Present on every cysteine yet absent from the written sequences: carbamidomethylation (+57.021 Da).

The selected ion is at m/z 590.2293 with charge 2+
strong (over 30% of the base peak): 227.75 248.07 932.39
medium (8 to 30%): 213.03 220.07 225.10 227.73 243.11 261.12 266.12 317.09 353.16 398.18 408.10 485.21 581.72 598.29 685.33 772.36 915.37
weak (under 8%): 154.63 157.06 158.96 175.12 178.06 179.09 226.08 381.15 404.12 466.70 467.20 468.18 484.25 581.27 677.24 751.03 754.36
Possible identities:
#1 SCCSSISHQN, 99%
Chemical formula: C43H70N16O19S2
Monoisotopic mass: 1178.4445 Da
Intensity explained: 62%
Backbone bonds with an ion: 7 of 9
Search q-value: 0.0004
Measured neutral mass: 1178.444 Da
Residues the ladder does not order: S1-C2, Q9-N10
Annotated peaks:
220.07 → a2
225.10 → internal SH
243.11 → y2-H2O
248.07 → b2
261.12 → y2
266.12 → internal HQ
353.16 → internal SHQ
381.15 → y3-NH3
398.18 → y3
408.10 → b3
466.70 → y8^2
467.20 → y4-H2O
468.18 → y4-NH3
485.21 → y4
581.27 → y5-NH3
581.72 → parent-NH3^2
598.29 → y5
677.24 → b6-H2O
685.33 → y6
772.36 → y7
915.37 → y8-NH3
932.39 → y8

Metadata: Protein cleavage by trypsin. Spectra were acquired by HCD fragmentation.